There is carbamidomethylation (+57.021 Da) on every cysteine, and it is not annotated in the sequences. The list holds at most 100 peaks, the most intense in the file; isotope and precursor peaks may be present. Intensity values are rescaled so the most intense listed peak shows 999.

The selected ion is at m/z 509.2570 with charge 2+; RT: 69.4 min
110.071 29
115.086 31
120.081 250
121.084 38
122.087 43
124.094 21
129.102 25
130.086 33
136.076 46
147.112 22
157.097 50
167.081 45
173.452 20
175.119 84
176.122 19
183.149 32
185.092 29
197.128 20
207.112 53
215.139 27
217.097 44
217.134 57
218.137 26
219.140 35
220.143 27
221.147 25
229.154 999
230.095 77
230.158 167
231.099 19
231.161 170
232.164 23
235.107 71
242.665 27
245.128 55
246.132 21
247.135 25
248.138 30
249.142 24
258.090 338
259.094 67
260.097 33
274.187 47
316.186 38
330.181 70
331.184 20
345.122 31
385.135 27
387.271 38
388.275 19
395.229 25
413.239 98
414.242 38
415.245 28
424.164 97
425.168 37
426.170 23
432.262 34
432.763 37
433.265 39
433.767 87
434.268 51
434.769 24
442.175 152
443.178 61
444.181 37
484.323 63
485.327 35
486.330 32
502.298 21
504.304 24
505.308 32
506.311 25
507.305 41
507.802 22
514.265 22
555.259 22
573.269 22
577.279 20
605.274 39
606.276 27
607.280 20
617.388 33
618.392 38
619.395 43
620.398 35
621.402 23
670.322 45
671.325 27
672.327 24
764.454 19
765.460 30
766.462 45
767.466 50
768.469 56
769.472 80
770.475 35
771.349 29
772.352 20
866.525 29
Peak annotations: y2 229.15 | y3 316.19 | y4 413.24 | y5 573.27 | y6 670.32 | b2 235.11 | b5 605.27 | y4-H2O 395.23 | y5-H2O 555.26 | b2-H2O 217.10 | b3-H2O 330.18 | b7-H2O 771.35 | a2 207.11 | a5 577.28 | internal CPS 345.12 | internal PCPS 442.18 | imm(F) 120.08 | imm(F) 13C 121.08 | y2 13C 230.16 | b3-H2O 13C 331.18 | y4 13C 414.24 | internal PCPS 13C 443.18 | internal PCPS 13C2 444.18 | b5 13C 606.28 | b5 13C2 607.28 | y6 13C 671.33 | y6 13C2 672.33 | b7-H2O 13C 772.35
Likeliest peptide: FSLPCPSPL
Confidence: secure, 99%
Modifications: only the fixed ones; Monoisotopic mass: 1016.5001 Da; Bonds covered: 6 of 8; Source protein: Anthranilate synthase component 1 (trpE, P00895); Protein positions: 270-278; Protein's organism: Escherichia coli; Cleavage: one end was not made by the enzyme

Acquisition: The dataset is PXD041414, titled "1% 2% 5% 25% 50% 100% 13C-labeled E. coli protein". Material from Escherichia coli was analysed. The sample: material: cells; medium: M9 minimal medium with glucose; extract: TCA-acetone protein extract, FASP tryptic digest; treatment: 13C-glucose labelling; dose: 5% 13C atom abundance. Protein cleavage by trypsin. Spectra were acquired by HCD fragmentation; the instrument was Orbitrap Fusion.